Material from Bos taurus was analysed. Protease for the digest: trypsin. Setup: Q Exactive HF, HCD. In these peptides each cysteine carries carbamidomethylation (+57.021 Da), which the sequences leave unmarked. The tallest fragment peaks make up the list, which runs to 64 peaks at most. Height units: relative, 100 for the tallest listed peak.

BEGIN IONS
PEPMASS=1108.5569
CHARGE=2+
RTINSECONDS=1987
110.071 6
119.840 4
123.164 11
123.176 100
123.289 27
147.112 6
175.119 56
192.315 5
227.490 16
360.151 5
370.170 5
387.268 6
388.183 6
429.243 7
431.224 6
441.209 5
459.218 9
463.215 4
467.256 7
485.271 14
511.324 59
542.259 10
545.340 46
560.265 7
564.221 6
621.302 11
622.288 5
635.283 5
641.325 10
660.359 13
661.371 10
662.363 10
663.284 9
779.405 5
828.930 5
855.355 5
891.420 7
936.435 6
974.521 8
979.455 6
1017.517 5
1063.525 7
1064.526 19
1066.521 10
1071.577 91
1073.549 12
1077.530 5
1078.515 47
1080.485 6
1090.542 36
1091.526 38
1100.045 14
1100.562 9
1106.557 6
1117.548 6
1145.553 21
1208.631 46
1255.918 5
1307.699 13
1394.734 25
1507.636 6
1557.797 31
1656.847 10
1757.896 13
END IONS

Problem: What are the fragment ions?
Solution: y1 (175.119); y3 (387.268); y9 (974.521); y10 (1071.577); y11 (1208.631); y12 (1307.699); y13 (1394.734); y14 (1557.797); y14++ (779.405); y15 (1656.847); y15++ (828.930); y16 (1757.896); b5 (360.151); b6 (459.218); b7 (560.265); b12 (1145.553); y21-NH3++ (1064.526); b6-H2O (441.209); b7-H2O (542.259); b8-H2O (641.325); b10-H2O (891.420); a6 (431.224); p-NH3++ (1100.045); imm. H (110.071)

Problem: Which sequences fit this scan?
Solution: ASGSGVTVYSVHPGTVNSELVR (prob. 90%)

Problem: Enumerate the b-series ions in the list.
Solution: b5, b6, b7 and b12.